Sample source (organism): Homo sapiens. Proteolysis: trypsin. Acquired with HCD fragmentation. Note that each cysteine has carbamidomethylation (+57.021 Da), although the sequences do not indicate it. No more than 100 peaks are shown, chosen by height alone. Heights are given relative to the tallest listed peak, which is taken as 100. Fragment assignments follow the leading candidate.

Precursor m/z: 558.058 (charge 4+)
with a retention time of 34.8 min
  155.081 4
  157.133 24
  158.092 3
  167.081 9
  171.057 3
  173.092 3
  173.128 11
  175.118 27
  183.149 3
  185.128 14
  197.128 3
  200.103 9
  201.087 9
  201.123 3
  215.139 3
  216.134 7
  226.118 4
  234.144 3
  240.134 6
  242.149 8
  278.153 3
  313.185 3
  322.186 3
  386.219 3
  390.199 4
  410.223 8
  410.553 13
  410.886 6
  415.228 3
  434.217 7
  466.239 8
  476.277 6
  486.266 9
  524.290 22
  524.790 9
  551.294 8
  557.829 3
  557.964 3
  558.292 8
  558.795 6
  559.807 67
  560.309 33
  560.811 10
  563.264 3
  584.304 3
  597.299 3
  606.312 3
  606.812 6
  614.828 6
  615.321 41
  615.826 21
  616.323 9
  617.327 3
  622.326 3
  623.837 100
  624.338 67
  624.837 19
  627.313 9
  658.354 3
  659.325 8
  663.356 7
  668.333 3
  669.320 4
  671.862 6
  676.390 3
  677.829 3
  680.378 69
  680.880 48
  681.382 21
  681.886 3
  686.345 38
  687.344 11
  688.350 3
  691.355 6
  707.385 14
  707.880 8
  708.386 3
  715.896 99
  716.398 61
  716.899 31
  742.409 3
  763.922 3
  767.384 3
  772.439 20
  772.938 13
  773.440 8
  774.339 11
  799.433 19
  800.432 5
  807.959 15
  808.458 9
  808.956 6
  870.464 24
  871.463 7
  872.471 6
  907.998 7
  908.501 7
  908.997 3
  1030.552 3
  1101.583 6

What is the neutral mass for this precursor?
Take the m/z, subtract 1.00728, multiply what remains by 4, and you get 2228.203 Da.

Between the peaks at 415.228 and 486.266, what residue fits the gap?
Measured gap 71.038 versus residue mass 71.037: a match to alanine (A).

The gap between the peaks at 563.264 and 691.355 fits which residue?
A gap of 128.091 fits lysine (K), residue mass 128.095.

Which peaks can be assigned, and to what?
175.118 [y1+ +R], 434.217 [y3+ +QM], 563.264 [y4+ +E], 691.355 [y5+ +K], 524.290 [y8++ +SLR], 559.807 [y9++ +A], 623.837 [y10++ +Q], 680.378 [y11++ +L], 715.896 [y12++ +A], 772.439 [y13++ +L], 807.959 [y14++ +A], 907.998 [y16++ +AE], 216.134 [b2+ +SK], 415.228 [b4+ +AQ], 486.266 [b5+ +A], 686.345 [b7+ +EA], 799.433 [b8+ +L], 870.464 [b9+ +A], 158.092 [y1-NH3+], 1030.552 [y8-NH3+], 1101.583 [y9-NH3+], 551.294 [y9-NH3++], 614.828 [y10-H2O++], 615.321 [y10-NH3++], 671.862 [y11-NH3++], 707.385 [y12-NH3++], 763.922 [y13-NH3++], 597.299 [b6-H2O+], 668.333 [b7-H2O+], 669.320 [b7-NH3+], 658.354 [a7+], 157.133 [internal AL-CO], 173.092 [internal AE-CO], 173.128 [internal SL-CO], 185.128 [internal AL], 200.103 [internal AQ], 201.087 [internal AE], 201.123 [internal SL], 242.149 [internal LQ], 313.185 [internal ALQ], 524.790 [y8++ isotope], 560.309 [y9++ isotope], 560.811 [y9++ 2nd isotope], 615.826 [y10-NH3++ isotope], 616.323 [y10-NH3++ 2nd isotope], 624.338 [y10++ isotope], 624.837 [y10++ 2nd isotope], 680.880 [y11++ isotope], 681.382 [y11++ 2nd isotope], 681.886 [y11++ 3rd isotope], 687.344 [b7+ isotope], 688.350 [b7+ 2nd isotope], 707.880 [y12-NH3++ isotope], 708.386 [y12-NH3++ 2nd isotope], 716.398 [y12++ isotope], 716.899 [y12++ 2nd isotope], 772.938 [y13++ isotope], 773.440 [y13++ 2nd isotope], 800.432 [b8+ isotope], 808.458 [y14++ isotope], 808.956 [y14++ 2nd isotope], 871.463 [b9+ isotope], 872.471 [b9+ 2nd isotope], 908.501 [y16++ isotope], 908.997 [y16++ 2nd isotope]

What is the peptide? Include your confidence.
SKAQAEALALQASLRKEQMR (confidence 99%)

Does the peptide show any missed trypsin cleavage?
The chain stayed uncut after K2, R15 and K16, which makes 3.